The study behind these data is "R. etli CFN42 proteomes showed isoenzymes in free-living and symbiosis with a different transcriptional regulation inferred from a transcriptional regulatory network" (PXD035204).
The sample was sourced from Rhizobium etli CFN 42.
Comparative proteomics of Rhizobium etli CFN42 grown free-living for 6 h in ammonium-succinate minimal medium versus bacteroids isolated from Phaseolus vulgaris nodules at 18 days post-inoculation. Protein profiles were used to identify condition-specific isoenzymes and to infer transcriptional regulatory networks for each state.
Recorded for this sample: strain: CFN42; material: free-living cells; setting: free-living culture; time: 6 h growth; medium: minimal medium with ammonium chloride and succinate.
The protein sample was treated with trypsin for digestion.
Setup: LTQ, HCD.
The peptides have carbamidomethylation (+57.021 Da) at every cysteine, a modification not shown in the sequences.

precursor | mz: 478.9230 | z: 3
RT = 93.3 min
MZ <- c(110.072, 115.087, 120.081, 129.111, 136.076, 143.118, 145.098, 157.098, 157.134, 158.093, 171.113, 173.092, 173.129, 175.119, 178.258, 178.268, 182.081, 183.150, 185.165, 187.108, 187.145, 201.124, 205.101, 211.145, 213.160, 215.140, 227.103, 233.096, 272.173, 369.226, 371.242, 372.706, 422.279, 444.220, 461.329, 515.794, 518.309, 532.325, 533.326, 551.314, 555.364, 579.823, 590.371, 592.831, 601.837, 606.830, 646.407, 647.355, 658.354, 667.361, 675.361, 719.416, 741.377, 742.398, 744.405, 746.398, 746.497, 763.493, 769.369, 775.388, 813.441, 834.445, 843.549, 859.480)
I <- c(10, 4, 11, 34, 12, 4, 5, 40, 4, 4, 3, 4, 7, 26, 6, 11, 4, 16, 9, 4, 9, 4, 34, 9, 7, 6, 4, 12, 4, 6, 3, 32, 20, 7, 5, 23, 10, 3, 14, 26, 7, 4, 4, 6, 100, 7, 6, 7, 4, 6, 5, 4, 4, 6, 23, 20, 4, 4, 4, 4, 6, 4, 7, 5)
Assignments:
* 175.119 = y1+ +R
* 272.173 = y2+ +P
* 369.226 = y3+ +P
* 515.794 = y9++
* 551.314 = y10++ +A
* 601.837 = y11++ +T
* 667.361 = y12++ +M
* 233.096 = b2+ +TM
* 158.093 = y1-NH3+
* 742.398 = y6-NH3+
* 813.441 = y7-NH3+
* 592.831 = y11-H2O++
* 658.354 = y12-H2O++
* 205.101 = a2+
* 120.081 = immonium F
Shortlist:
  TMTASLASFRPPR (0.99)
Matched intensity: 39%
Protein match: Probable transcriptional regulator protein, LacI family (RHE_CH03668, Q2K413)
Location: 130-142
Species: Rhizobium etli